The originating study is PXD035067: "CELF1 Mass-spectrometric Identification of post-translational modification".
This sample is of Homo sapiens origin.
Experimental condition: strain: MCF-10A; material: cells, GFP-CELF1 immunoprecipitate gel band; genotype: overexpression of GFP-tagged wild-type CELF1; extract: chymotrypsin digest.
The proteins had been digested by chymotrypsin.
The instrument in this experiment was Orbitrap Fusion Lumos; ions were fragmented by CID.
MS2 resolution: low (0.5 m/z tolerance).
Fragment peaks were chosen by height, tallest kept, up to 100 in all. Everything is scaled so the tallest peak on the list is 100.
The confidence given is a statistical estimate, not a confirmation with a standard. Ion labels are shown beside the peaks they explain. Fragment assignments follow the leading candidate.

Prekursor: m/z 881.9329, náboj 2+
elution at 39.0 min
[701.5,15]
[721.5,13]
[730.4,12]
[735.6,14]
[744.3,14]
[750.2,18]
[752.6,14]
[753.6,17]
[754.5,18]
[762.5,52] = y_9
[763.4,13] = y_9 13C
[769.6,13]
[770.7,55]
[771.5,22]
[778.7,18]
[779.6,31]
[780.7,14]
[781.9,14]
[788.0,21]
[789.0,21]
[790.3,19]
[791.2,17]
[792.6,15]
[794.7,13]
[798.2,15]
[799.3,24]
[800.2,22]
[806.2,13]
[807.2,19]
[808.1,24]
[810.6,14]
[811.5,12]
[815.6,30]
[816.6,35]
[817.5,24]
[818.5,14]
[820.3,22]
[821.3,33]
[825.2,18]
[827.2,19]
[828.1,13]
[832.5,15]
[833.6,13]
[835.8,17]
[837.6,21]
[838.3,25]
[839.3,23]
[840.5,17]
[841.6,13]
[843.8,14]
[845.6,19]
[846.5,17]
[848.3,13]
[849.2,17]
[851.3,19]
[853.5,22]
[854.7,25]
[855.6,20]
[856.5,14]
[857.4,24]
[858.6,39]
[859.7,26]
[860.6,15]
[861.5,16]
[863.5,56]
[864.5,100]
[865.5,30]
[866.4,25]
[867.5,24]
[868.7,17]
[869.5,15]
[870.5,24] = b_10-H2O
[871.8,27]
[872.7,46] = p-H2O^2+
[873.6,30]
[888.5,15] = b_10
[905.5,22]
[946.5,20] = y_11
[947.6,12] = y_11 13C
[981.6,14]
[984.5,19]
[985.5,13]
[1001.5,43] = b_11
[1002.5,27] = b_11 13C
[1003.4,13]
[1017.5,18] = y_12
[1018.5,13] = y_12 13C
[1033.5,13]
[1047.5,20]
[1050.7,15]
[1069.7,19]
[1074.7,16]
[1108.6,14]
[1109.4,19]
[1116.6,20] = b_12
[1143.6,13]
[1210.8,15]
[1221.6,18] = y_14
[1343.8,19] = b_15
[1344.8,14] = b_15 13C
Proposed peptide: NVGSLAGM[+15.9949]AALN[+0.9840]GGLGSSGL
Est. probability: 75%